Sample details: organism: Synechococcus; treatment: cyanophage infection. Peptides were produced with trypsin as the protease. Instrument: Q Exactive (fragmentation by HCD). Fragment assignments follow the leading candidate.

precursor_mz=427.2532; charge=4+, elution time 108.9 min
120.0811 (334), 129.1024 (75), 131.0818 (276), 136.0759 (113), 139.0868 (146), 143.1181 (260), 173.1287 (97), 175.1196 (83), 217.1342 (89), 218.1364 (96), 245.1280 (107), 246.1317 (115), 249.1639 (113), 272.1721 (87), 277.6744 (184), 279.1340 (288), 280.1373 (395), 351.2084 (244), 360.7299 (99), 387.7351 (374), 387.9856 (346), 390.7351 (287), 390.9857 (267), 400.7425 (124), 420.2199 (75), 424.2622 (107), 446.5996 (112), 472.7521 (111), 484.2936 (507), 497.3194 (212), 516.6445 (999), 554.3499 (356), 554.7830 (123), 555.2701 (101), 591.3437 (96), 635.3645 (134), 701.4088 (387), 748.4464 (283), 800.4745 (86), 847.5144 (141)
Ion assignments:
  175.1196 y1 +R
  272.1721 y2 +P
  497.3194 y4 +PK
  249.1639 y4++
  277.6744 y5++ +G
  701.4088 y6 +F
  351.2084 y6++
  800.4745 y7 +V
  400.7425 y7++
  591.3437 y12++
  446.5996 y13+++ +R
  484.2936 y14+++ +L
  516.6445 y15+++ +P
  387.7351 y15++++
  131.0818 a1
  120.0811 imm F
  387.9856 y15++++ iso1
Likeliest peptide: [+57.0215]-TPLRPGGGIVFGPKPR [80%]
Neutral mass: 1704.984 Da